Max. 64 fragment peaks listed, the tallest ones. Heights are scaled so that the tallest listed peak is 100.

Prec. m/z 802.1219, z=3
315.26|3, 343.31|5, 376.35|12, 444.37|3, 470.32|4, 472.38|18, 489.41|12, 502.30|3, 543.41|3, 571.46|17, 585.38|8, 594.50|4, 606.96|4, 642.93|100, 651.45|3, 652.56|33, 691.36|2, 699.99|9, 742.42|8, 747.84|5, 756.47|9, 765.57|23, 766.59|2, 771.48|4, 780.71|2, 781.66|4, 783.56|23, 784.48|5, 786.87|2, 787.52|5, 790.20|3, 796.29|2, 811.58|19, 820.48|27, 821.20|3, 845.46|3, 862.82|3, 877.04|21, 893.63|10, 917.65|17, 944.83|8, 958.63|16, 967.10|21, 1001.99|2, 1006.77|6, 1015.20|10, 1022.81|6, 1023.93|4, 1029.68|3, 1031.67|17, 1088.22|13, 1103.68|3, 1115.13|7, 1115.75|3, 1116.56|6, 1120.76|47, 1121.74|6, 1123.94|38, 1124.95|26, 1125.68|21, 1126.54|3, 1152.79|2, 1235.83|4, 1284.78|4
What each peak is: 315.26 a1; 343.31 b1; 376.35 y1; 444.37 a2; 470.32 b6^2; 472.38 b2; 489.41 y2; 543.41 a3; 571.46 b3; 585.38 b8^2; 642.93 b9^2; 652.56 y3; 699.99 b10^2; 756.47 b11^2; 765.57 y4; 766.59 y4 M+1; 783.56 b5; 784.48 b5 M+1; 811.58 y11^2 or b12-18^2; 820.48 b12^2; 877.04 b13^2; 893.63 y5; 917.65 y13^2; 967.10 y14^2; 1006.77 y6; 1015.20 b15^2; 1031.67 y15^2; 1103.68 y7-17; 1120.76 y7; 1121.74 y7 M+1; 1235.83 y8; 1284.78 b9
Ranked matches:
- (tmt)-LEVPDRTEDNLQIYLK(tmt), probability 99%
Chemical formula: C102[13C]8H180N24[15N]2O33; Calculated monoisotopic mass: 2403.3415 Da; Share of listed intensity explained: 70%; Protein: Transcription factor E2F2 (E2F2, Q14209); Organism: Homo sapiens; Neutral mass: 2403.344 Da; Residues whose order the peaks leave open: P4-D5, T7-E8

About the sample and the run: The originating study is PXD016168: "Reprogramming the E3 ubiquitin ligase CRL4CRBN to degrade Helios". Sample origin: Homo sapiens. Proteins were proteolysed with trypsin. Spectra were recorded on Orbitrap Fusion Lumos using CID fragmentation. Fragment tolerance: 0.5 m/z.